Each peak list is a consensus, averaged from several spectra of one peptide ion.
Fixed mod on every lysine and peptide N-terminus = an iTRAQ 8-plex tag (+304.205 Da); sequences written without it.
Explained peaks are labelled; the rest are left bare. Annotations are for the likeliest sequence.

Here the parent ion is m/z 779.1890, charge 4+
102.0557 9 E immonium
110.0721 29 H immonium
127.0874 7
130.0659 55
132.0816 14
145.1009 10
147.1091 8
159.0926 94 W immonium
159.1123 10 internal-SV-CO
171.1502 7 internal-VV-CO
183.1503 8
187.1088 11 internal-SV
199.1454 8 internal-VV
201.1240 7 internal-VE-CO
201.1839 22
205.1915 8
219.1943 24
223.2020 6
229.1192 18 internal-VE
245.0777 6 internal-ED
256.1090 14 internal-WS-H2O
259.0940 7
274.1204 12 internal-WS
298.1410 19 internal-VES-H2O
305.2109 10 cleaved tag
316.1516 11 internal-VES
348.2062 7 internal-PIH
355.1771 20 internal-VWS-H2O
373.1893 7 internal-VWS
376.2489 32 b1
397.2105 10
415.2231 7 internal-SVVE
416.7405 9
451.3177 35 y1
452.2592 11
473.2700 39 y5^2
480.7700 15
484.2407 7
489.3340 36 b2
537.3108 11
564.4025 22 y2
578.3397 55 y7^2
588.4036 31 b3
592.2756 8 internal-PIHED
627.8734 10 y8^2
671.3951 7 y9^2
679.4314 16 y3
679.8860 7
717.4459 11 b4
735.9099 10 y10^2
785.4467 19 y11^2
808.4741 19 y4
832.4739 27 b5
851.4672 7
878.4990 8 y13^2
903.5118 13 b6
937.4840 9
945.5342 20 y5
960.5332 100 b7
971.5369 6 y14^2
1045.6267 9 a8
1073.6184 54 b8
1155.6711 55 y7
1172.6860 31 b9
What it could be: {"AIVEDAGLVWSVVESVPIHEDIK": "firm"}
Modified residues: only the fixed ones
Intensity explained: 79%
Residues whose order the peaks leave open: S11-V12, P17-I18

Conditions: The biological material was derived from Escherichia coli. Peptide fragmentation: HCD.